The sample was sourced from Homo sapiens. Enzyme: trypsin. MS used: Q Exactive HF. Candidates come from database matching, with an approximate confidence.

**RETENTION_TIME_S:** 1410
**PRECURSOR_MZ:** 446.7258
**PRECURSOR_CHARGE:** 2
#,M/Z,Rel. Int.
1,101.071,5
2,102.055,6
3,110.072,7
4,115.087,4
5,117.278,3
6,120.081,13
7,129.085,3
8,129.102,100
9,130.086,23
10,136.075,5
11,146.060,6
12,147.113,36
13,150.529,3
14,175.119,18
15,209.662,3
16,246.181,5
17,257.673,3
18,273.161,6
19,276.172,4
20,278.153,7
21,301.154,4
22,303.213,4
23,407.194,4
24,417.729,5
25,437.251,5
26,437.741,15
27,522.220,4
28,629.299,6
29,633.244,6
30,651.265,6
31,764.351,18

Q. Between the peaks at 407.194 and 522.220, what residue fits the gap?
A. Measured gap 115.026 versus residue mass 115.027: a match to aspartate (D).

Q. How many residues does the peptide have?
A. 7 residues long.

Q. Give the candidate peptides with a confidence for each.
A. KLEDEMK, 99%

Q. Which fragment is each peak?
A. 147.113 is y1, 278.153 is y2, 407.194 is y3, 522.220 is y4, 651.265 is y5, 764.351 is y6, 129.102 is y1-H2O, 130.086 is y1-NH3, 102.055 is imm. E

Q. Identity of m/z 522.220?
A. Peak at m/z 522.220, assigned y4: the last 4 residues (DEMK), charge 1+.

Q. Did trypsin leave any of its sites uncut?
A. Missed after K1; count 1.

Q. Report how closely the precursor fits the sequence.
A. Compared with the calculated m/z (446.7259), the error amounts to -0.1 ppm.

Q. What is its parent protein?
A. Kinase D-interacting substrate of 220 kDa (KIDINS220, Q9ULH0), residues 478 to 484.